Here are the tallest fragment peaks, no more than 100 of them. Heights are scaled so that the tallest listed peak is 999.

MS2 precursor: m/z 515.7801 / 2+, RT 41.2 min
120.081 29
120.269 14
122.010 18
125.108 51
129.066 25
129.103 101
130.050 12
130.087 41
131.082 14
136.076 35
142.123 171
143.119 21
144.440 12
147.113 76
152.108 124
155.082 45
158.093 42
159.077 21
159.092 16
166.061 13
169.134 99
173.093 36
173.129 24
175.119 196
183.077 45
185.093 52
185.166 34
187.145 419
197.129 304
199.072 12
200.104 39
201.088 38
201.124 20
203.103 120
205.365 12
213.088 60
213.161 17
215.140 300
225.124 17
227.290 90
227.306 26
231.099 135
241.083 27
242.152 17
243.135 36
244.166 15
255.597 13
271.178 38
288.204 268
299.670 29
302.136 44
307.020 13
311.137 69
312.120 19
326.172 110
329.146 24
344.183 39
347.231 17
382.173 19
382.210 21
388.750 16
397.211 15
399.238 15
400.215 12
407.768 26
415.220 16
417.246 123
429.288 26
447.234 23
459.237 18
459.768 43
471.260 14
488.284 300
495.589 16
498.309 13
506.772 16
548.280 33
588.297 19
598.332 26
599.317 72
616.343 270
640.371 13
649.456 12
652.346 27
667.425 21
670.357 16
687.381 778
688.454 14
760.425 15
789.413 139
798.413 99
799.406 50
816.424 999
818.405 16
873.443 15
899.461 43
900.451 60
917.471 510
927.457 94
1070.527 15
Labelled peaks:
175.119,y1 +R
288.204,y2 +L
417.246,y3 +E
488.284,y4 +A
616.343,y5 +Q
687.381,y6 +A
816.424,y7 +E
917.471,y8 +T
459.237,y8++
215.140,b2 +LT
344.183,b3 +E
415.220,b4 +A
158.093,y1-NH3
271.178,y2-NH3
399.238,y3-H2O
471.260,y4-NH3
598.332,y5-H2O
599.317,y5-NH3
299.670,y5-H2O++
670.357,y6-NH3
798.413,y7-H2O
899.461,y8-H2O
900.451,y8-NH3
197.129,b2-H2O
326.172,b3-H2O
397.211,b4-H2O
187.145,a2
506.772,precursor-H2O++
173.093,int. EA-CO
183.077,int. EA-H2O
200.104,int. AQ
201.088,int. EA
203.103,int. TE-CO
213.088,int. TE-H2O
225.124,int. EL-H2O
231.099,int. TE
243.135,int. EL
302.136,int. TEA
311.137,int. EAQ-H2O
329.146,int. EAQ
Call: LTEAQAELR [near certain]
Mass error: +0.2 ppm; Share of listed intensity explained: 74%; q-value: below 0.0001; Observed mass: 1029.546 Da; Order taken from the database: none

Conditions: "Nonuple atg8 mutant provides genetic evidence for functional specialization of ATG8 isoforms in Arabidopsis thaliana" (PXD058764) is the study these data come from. The analysed material came from Arabidopsis thaliana. Protein digestion was performed with trypsin. Fragmentation was carried out by HCD, with Orbitrap Exploris 480 as the instrument.